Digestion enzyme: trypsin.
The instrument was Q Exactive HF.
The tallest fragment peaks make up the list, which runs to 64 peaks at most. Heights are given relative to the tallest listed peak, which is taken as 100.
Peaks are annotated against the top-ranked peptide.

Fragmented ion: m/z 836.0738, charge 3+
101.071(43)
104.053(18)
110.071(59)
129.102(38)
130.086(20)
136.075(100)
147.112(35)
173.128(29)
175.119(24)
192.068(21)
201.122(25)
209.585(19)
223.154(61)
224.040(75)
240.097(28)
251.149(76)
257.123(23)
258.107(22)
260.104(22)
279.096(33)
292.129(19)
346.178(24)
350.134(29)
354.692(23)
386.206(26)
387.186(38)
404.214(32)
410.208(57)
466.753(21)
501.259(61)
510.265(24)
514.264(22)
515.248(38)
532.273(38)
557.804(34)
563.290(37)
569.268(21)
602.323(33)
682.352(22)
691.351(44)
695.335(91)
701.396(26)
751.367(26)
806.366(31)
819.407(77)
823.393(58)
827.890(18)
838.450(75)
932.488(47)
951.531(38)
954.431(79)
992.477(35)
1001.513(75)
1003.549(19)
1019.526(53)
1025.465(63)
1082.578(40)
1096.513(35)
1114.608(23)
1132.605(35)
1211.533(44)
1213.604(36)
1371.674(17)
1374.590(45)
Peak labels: y(1) 147.112, y(3) 404.214, y(4) 532.273, y(5) 695.335, y(6) 823.393, y(7) 954.431, y(8) 1025.465, y(9) 1096.513, y(10) 1211.533, y(11) 1374.590, b(2) 251.149, b(5) 563.290, b(6) 691.351, b(6)^2 346.178, b(7) 819.407, b(7)^2 410.208, b(8) 932.488, b(8)^2 466.753, b(9) 1019.526, b(9)^2 510.265, b(10) 1132.605, y(1)-18 129.102, y(1)-17 130.086, y(3)-18 386.206, y(3)-17 387.186, y(4)-18 514.264, y(4)-17 515.248, y(6)-17 806.366, b(9)-18 1001.513, b(9)-18^2 501.259, b(10)-18 1114.608, b(10)-18^2 557.804, a(2) 223.154, int(LS-28) 173.128, int(LS) 201.122, int(QE-18) 240.097, int(QQ) 257.123, int(QE) 258.107, int(MQ) 260.104, int(YD) 279.096, int(QY) 292.129, int(YDA) 350.134, int(PSQQQ) 569.268, int(PSQQQL) 682.352, Imm-Q 101.071, Imm-M 104.053, Imm-H 110.071, Imm-Y 136.075
Sequence: HIPSQQQLSIYDAAMQYQQEK (very strong)
Mods: none
Formula: C109H168N30O36S
Matched intensity: 79%